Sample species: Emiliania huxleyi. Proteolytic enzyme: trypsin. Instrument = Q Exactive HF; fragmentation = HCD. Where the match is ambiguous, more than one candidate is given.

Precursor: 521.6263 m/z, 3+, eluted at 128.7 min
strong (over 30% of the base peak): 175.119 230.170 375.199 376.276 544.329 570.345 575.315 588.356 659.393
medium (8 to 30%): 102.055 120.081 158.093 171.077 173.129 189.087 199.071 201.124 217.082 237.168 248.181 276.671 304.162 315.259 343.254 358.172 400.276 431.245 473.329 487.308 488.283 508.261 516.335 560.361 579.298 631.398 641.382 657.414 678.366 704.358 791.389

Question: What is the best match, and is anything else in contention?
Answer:
1. (tmt)-LGSTALSESLAER - 99%

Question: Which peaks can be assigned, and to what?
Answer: 102.06 E immonium | 158.09 y1-NH3 | 171.08 internal ST-H2O | 173.13 internal LS-CO | 175.12 y1 | 189.09 internal ST | 199.07 internal SE-H2O | 201.12 internal LS | 217.08 internal SE | 230.17 tag ion | 304.16 y2 | 315.26 a1 | 343.25 b1 | 358.17 y3-NH3 | 375.20 y3 | 400.28 b2 | 487.31 b3 | 488.28 y4 | 560.36 a4 | 570.35 b4-H2O | 575.32 y5 | 588.36 b4 | 631.40 a5 | 641.38 b5-H2O | 659.39 b5 | 704.36 y6 | 791.39 y7

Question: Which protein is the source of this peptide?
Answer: ATP synthase subunit b, chloroplastic (atpF, Q4G399), residues 45 to 57.